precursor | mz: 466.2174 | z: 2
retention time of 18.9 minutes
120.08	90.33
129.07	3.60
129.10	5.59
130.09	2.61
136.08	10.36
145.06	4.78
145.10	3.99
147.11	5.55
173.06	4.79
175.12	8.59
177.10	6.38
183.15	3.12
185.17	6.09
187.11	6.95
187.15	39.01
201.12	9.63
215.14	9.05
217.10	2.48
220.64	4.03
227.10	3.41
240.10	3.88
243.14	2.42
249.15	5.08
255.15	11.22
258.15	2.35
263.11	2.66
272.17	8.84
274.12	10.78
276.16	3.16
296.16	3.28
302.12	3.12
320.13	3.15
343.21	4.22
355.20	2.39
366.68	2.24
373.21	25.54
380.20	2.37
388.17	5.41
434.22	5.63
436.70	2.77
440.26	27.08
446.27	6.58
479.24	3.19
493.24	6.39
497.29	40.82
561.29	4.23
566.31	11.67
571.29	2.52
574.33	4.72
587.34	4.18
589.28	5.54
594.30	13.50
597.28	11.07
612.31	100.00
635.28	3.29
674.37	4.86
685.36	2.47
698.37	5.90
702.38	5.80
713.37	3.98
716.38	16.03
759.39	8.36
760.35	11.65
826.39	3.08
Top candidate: DGFS(fo)GPAPR
Chance of being right: 0.90
PTMs: formylation on S4
Formula: C40H58N12O14
Mass error: +0.8 ppm
Intensity explained: 53%
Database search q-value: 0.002
Order not fixed by the main ion series: D1-G2
Peak identities:
120.08,imm. F
145.06,a2
173.06,b2
175.12,y1
220.64,y4^2
249.15,y5^2
255.15,y2-NH3
263.11,internal FS(fo)
272.17,y2
302.12,b3-H2O
320.13,b3
343.21,y3
380.20,y7^2
440.26,y4
497.29,y5
594.30,y6-H2O
612.31,y6
759.39,y7

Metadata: Organism: Homo sapiens. Experimental condition: strain: RPMI8226; material: myeloma cell line immunoprecipitate; genotype: transfected with HA-EZH2 plasmid; treatment: anti-HA immunoprecipitation (bait HA-EZH2); extract: anti-HA immunoprecipitate, SDS-PAGE gel band, trypsin digest. Protein digestion was performed with trypsin. Which instrument and fragmentation? LTQ Orbitrap and HCD.